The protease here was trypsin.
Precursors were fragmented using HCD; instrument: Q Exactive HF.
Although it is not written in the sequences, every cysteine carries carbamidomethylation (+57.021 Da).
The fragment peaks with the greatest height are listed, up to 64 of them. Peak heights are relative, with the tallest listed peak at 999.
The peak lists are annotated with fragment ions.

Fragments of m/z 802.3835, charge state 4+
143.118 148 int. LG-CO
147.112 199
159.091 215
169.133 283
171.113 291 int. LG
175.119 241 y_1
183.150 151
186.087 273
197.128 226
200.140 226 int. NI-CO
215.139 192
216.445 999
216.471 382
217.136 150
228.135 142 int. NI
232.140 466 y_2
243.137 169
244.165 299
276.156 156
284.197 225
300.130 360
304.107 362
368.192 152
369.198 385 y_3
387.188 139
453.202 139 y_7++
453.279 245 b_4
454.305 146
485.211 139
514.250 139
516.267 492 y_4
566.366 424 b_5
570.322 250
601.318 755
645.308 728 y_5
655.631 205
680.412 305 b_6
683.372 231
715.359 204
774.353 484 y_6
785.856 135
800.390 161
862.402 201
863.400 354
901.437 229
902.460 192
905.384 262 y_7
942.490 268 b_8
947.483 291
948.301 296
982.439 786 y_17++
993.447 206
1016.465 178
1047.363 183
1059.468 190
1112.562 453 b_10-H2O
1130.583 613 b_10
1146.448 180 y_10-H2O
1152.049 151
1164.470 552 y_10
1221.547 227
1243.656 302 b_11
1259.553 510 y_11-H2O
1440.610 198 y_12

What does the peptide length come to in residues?
Peptide length = 28 residues.

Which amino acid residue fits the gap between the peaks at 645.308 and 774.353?
The separation is 129.045, consistent with glutamate (E) at residue mass 129.043.

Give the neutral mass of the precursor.
Subtract 1.00728 from the m/z and multiply the result by 4: 3205.505 Da.

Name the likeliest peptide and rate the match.
KPNIINFDTSLPTSHTYLGSDMEEFHGR - 99%

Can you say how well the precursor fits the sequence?
Computed m/z 802.3857, giving -2.8 ppm error.

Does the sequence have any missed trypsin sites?
No site was missed.